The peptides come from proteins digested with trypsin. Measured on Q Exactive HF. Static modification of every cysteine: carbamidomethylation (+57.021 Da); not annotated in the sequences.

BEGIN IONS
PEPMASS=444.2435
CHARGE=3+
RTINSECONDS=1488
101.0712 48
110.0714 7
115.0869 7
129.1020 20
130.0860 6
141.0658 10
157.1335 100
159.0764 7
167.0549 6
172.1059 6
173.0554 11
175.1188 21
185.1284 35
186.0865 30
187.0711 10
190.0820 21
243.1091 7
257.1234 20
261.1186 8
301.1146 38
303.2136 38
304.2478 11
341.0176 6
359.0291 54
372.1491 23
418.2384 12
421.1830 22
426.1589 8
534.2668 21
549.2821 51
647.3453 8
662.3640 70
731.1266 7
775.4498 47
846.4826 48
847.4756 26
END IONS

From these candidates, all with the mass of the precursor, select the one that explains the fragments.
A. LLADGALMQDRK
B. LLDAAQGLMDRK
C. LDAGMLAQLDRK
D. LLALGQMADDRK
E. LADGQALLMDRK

E fits best. b and y ion matches: 2 for A, 4 for B, 2 for C, 2 for D and 7 for E.

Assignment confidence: very high, 99%
Peak annotations: 101.0712: imm Q, 129.1020: y1-H2O, 130.0860: y1-NH3, 157.1335: a2, 159.0764: int AD-CO, 173.0554: int DG, 185.1284: b2, 186.0865: int GQ, 187.0711: int AD, 257.1234: int GQA, 301.1146: int DGQ, 303.2136: y2, 372.1491: int ADGQ, 418.2384: y3, 549.2821: y4, 662.3640: y5, 775.4498: y6, 846.4826: y7